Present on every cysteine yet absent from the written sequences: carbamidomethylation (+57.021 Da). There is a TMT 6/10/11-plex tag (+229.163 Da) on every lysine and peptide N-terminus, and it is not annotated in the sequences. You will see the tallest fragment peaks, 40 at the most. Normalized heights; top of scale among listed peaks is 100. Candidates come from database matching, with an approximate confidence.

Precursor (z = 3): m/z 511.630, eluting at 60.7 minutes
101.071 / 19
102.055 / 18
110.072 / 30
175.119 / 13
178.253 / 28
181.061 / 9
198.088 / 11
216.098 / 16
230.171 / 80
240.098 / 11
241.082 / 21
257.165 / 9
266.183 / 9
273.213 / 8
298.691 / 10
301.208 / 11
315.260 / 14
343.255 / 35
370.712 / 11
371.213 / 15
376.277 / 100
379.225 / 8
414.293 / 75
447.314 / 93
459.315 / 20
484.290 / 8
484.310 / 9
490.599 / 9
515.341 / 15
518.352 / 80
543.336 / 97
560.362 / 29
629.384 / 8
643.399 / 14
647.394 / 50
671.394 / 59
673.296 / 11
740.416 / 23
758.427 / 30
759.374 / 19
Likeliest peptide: LAEQSQEAAK
Chance of being right: 0.99
PTMs: only the fixed ones | Elemental formula: C60[13C]8H115N15[15N]2O22 | Theoretical neutral mass: 1531.8612 Da | Matched intensity: 75% | Precursor neutral mass: 1531.868 Da | Stretches of unproven order: none
Annotated peaks:
101.071 / 19 imm Q
102.055 / 18 imm E
110.072 / 30 ?
175.119 / 13 ?
178.253 / 28 ?
181.061 / 9 ?
198.088 / 11 int. QS-H2O
216.098 / 16 int. QS
230.171 / 80 cleaved tag
240.098 / 11 ?
241.082 / 21 ?
257.165 / 9 ?
266.183 / 9 ?
273.213 / 8 ?
298.691 / 10 ?
301.208 / 11 ?
315.260 / 14 a(1)
343.255 / 35 b(1)
370.712 / 11 ?
371.213 / 15 ?
376.277 / 100 y(1)
379.225 / 8 y(5)-H2O(2+)
414.293 / 75 b(2)
447.314 / 93 y(2)
459.315 / 20 ?
484.290 / 8 ?
484.310 / 9 ?
490.599 / 9 ?
515.341 / 15 a(3)
518.352 / 80 y(3)
543.336 / 97 b(3)
560.362 / 29 ?
629.384 / 8 y(4)-H2O
643.399 / 14 a(4)
647.394 / 50 y(4)
671.394 / 59 b(4)
673.296 / 11 ?
740.416 / 23 b(5)-H2O
758.427 / 30 b(5)
759.374 / 19 ?

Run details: The biological material was derived from Desulfitobacterium hafniense DCB-2. For digestion, trypsin was used. Instrument: Orbitrap Fusion Lumos, HCD.